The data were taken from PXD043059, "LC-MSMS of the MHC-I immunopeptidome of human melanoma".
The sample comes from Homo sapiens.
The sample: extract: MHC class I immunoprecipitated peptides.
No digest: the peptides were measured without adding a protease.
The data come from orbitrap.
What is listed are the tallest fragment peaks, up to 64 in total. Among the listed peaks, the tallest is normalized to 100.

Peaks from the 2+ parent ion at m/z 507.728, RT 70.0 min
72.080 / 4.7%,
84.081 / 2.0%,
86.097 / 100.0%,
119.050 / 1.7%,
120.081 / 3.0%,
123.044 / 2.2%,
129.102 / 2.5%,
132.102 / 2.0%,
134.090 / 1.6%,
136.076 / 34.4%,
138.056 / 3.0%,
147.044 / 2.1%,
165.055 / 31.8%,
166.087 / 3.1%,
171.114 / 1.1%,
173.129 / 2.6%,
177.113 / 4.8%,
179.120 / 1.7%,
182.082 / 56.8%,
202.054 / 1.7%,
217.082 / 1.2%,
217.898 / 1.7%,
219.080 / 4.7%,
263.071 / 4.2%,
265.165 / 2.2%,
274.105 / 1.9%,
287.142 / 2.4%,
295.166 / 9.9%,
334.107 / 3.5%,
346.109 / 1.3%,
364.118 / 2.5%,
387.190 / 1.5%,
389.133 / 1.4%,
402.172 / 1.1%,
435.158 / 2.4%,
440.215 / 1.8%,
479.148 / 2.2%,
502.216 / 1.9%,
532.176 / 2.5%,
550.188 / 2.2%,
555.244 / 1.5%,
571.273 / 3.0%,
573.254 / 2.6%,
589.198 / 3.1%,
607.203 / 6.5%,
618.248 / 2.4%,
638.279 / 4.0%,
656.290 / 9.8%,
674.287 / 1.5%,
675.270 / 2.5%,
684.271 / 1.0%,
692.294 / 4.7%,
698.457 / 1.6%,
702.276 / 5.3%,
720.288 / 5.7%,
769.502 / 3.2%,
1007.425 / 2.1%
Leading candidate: AM[Oxidation]DTDGLLY (0.99)
Modified residues: oxidation on M2
Molecular formula: C43H67N9O17S
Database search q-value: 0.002
Protein match: Fibroblast growth factor 1 (FGF1, P05230)
Location: 81-89
Organism: Homo sapiens
Measured neutral mass: 1013.441 Da
Order not shown by the fragments: A1-M2
Annotated peaks: 86.097 -> imm. L/I | 136.076 -> imm. Y | 171.114 -> internal-GL | 182.082 -> y1 | 217.082 -> internal-DT | 219.080 -> b2 | 263.071 -> internal-M[Oxidation]D | 274.105 -> internal-TDG | 295.166 -> y2 | 334.107 -> b3 | 346.109 -> internal-M[Oxidation]DT-H2O | 364.118 -> internal-M[Oxidation]DT | 387.190 -> internal-TDGL | 389.133 -> internal-DTDG | 435.158 -> b4 | 479.148 -> internal-M[Oxidation]DTD | 532.176 -> b5-H2O | 550.188 -> b5 | 589.198 -> b6-H2O | 607.203 -> b6 | 656.290 -> b7-CH4SO | 692.294 -> a7 | 702.276 -> b7-H2O | 720.288 -> b7